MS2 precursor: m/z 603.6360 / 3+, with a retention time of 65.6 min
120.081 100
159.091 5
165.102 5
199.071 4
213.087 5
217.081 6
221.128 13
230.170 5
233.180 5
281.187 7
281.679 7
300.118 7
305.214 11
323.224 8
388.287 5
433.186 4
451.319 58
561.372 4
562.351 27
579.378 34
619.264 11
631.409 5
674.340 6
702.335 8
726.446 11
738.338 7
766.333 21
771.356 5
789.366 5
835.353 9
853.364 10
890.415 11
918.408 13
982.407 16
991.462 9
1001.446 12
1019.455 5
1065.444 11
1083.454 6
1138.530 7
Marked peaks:
- 451.319: y1 +K[TMTpro]
- 579.378: y2 +Q
- 726.446: y3 +F
- 433.186: b3 +M[Oxidation]RE
- 619.264: b4 +W
- 766.333: b5 +F
- 853.364: b6 +S
- 982.407: b7 +E
- 1083.454: b8 +T
- 562.351: y2-NH3
- 281.679: y2-NH3++
- 702.335: b5-CH4SO
- 789.366: b6-CH4SO
- 835.353: b6-H2O
- 918.408: b7-CH4SO
- 1019.455: b8-CH4SO
- 1065.444: b8-H2O
- 738.338: a5
- 199.071: int SE-H2O
- 217.081: int SE
- 120.081: imm F
- 159.091: imm W
- 305.214: intact tag
Proposed peptide: M[Oxidation]REWFSETFQK[TMTpro], probability 0.95
Molecular formula: C76[13C]7H122N18[15N]2O23S
Calculated mass: 1807.8888 Da
Mass error: -1.4 ppm
Share of listed intensity explained: 77%
Backbone bonds with an ion: 8 of 10
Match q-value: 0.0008
Taxon: Homo sapiens
Stretches of unproven order: M1-E3

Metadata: The material is from Homo sapiens. Proteolysis: trypsin. Fragmentation was carried out by HCD, with Orbitrap Exploris 480 as the instrument.